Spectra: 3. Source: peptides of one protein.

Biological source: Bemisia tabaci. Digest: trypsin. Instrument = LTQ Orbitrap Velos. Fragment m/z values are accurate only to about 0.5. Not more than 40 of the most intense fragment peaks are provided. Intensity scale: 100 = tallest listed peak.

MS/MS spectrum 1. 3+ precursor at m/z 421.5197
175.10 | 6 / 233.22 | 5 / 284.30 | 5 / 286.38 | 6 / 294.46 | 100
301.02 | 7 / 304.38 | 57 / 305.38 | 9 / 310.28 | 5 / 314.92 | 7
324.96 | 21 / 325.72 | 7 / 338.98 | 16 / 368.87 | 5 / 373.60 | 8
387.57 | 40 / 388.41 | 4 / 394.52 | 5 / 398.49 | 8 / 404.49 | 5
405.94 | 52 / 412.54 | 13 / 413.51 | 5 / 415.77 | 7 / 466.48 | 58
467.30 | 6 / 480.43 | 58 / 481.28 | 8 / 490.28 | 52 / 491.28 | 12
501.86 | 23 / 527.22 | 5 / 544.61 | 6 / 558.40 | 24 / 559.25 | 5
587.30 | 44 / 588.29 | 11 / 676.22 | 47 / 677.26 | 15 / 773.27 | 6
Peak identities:
175.10 y1 +R
304.38 y2 +E
490.28 y3 +W
587.30 y4 +P
294.46 y4^2
368.87 y5^2 +C[+45.9877]
501.86 y7^2 +HE
558.40 y8^2 +L
398.49 b3 +FLH
527.22 b4 +E
676.22 b5 +C[+45.9877]
338.98 b5^2
773.27 b6 +P
387.57 b6^2
480.43 b7^2 +W
233.22 a2
415.77 precursor-H2O^3
491.28 y3 13C
588.29 y4 13C
677.26 b5 13C
Peptide call: FLHEC[+45.9877]PWER
Conf.: confident, 99%

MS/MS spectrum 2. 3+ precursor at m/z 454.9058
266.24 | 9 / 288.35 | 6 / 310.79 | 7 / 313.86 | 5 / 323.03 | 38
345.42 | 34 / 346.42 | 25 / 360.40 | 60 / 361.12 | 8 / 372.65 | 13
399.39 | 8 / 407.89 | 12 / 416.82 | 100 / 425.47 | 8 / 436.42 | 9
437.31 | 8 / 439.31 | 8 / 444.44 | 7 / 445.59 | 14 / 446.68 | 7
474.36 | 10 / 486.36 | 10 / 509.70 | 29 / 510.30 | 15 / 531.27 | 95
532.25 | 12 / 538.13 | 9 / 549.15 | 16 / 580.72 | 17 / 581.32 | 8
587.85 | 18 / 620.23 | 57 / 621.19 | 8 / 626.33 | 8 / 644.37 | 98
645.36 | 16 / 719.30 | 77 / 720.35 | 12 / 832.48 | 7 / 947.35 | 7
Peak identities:
288.35 y2 +IR
531.27 y5 +DAG
266.24 y5^2
644.37 y6 +I
323.03 y6^2
372.65 y7^2 +V
580.72 y11^2
549.15 b5
620.23 b6 +A
310.79 b6^2
719.30 b7 +V
360.40 b7^2
832.48 b8 +I
416.82 b8^2
947.35 b9 +D
474.36 b9^2
509.70 b10^2 +A
538.13 b11^2 +G
626.33 y6-H2O
313.86 y6-H2O^2
407.89 y8^2 or b8-H2O^2
532.25 y5 13C
621.19 b6 13C
645.36 y6 13C
720.35 b7 13C
Peptide call: SDFAQAVIDAGIR
Conf.: confident, 99%

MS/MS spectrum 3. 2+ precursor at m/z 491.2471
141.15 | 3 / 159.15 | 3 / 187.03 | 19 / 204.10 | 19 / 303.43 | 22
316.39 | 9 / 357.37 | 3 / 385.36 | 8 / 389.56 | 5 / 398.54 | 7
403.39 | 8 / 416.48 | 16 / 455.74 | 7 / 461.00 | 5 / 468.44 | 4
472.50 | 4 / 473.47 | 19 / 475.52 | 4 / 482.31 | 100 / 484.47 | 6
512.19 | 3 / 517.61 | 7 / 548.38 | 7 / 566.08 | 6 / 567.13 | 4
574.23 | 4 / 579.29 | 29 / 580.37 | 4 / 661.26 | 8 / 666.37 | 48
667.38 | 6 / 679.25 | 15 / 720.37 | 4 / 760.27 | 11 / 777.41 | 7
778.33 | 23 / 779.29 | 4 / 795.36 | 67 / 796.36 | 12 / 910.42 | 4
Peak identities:
204.10 y2 +GK
579.29 y5 +YLV
666.37 y6 +S
795.36 y7 +E
910.42 y8 +D
455.74 y8^2
187.03 b2 +AD
566.08 b5 +ESY
679.25 b6 +L
778.33 b7 +V
777.41 y7-H2O
661.26 b6-H2O
760.27 b7-H2O
159.15 a2
482.31 precursor-H2O^2
580.37 y5 13C
667.38 y6 13C
779.29 b7 13C
796.36 y7 13C
Peptide call: ADESYLVGK
Conf.: confident, 99%

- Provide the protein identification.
  Pyruvate carboxylase (BEMITA_LOCUS11534, A0A7S5HG27).

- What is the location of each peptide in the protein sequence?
  ADESYLVGK (80-88), SDFAQAVIDAGIR (125-137), FLHECPWER (631-639).

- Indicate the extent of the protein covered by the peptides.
  3% (31 of 1192 residues).